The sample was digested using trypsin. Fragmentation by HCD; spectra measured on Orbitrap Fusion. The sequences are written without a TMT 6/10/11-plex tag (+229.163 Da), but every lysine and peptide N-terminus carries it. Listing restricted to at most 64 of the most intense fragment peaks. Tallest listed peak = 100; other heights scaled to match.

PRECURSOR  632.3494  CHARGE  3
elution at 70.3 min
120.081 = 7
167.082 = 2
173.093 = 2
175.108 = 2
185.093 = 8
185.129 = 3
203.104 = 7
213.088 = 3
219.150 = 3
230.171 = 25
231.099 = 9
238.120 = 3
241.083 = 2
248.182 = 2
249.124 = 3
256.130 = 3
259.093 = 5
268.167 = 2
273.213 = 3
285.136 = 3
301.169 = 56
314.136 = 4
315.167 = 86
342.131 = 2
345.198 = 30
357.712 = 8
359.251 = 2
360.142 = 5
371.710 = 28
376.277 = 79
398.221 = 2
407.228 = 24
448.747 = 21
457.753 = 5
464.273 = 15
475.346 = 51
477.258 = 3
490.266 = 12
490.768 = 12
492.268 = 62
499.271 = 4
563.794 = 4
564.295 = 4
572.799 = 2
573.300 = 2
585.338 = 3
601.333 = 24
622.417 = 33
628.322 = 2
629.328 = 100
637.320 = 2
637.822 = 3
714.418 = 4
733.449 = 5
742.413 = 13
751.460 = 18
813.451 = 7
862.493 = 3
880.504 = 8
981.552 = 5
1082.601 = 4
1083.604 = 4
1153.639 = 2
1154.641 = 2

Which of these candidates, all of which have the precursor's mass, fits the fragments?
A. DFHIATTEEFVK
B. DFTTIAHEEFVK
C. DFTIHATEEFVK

A, which is DFHIATTEEFVK. Matched b and y ions by option: 19 for A, 10 for B and 11 for C.

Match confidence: 99%
Ions assigned: 120.081 F immonium, 173.093 internal AT, 175.108 internal TT-CO, 185.093 internal TT-H2O, 185.129 internal IA, 203.104 internal TT, 213.088 internal TE-H2O, 230.171 tag ion, 231.099 internal TE, 241.083 internal EE-H2O, 259.093 internal EE, 285.136 internal FH, 315.167 b3++, 342.131 internal TEE-H2O, 345.198 b1, 359.251 y1-NH3, 360.142 internal TEE, 371.710 b4++, 376.277 y1, 398.221 b5-H2O++, 407.228 b5++, 448.747 b6-H2O++, 457.753 b6++, 464.273 a2, 475.346 y2, 492.268 b2, 499.271 b7-H2O++, 563.794 b8-H2O++, 564.295 b8-H2O++ M+1, 572.799 b8++, 573.300 b8++ M+1, 601.333 a3, 622.417 y3, 629.328 b3, 637.320 b9++, 637.822 b9++ M+1, 714.418 a4, 733.449 y4-H2O, 742.413 b4, 751.460 y4, 813.451 b5, 862.493 y5-H2O, 880.504 y5, 981.552 y6, 1082.601 y7, 1083.604 y7 M+1, 1153.639 y8, 1154.641 y8 M+1